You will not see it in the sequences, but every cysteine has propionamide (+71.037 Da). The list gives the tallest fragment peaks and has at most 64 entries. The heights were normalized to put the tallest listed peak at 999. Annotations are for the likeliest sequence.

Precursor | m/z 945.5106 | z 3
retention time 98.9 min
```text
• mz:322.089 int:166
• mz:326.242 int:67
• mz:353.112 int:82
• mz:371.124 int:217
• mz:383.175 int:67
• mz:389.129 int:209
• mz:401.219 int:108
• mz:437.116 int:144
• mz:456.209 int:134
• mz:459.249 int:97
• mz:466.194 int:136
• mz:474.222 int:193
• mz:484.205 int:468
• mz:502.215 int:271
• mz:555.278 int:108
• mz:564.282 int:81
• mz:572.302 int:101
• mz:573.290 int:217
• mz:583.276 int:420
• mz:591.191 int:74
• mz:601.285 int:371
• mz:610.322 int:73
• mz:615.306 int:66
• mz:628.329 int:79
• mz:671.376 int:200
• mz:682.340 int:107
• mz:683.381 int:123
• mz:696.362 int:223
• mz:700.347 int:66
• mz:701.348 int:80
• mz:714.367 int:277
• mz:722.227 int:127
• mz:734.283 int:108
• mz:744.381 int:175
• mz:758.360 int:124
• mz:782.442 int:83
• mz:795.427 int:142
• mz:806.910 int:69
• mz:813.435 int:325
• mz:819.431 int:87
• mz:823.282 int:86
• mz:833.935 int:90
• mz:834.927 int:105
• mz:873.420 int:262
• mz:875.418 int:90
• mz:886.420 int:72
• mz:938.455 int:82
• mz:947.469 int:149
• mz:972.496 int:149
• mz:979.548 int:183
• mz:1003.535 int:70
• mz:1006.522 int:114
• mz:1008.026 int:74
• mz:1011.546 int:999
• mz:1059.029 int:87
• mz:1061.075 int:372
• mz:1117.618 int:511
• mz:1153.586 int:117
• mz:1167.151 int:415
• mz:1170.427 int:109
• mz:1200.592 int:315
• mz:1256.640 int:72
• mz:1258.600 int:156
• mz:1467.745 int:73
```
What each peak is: y4 (572.302), y5 (701.348), y6 (758.360), y7 (886.420), y18++ (1011.546), y19++ (1061.075), y20++ (1117.618), y21++ (1167.151), b4 (389.129), b5 (502.215), b6 (601.285), b7 (714.367), b8 (813.435), y4-NH3 (555.278), y18-CH4SO++ (979.548), b4-H2O (371.124), b5-H2O (484.205), b6-H2O (583.276), b7-H2O (696.362), b8-H2O (795.427), a5 (474.222), a6 (573.290), internal-IVI (326.242)
Putative IDs: {"EDGSIVIVPATQTAIVQLLQGEHM[Oxidation]LR": 0.90}
Modified residues: oxidation on M24 | Calculated monoisotopic mass: 2833.5008 Da | Share of listed intensity explained: 58% | Backbone bonds with an ion: 9 of 25 | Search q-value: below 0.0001 | From protein: WD repeat-containing protein 7 (WDR7, Q9Y4E6) | Residues: 426-451 | Protein's organism: Homo sapiens | Neutral mass: 2833.510 Da | Residues the ladder does not order: E1-S4, P9-L19, H23-R26
Probably mixed in: M[Oxidation]CDPGMTAFEPEALGNLVEGLDFHR [z=3] - b2 (322.089), b3 (437.116), y3 (459.249), b5 (591.191), b6 (722.227), y6 (744.381), b7 (823.282), y7 (873.420), y8 (972.496), b10 (1170.427), y11 (1256.640)

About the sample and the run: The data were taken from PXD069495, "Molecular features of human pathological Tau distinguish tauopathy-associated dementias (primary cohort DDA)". This sample is of Homo sapiens origin. Enzyme used for proteolysis: trypsin. The instrument was timsTOF Pro.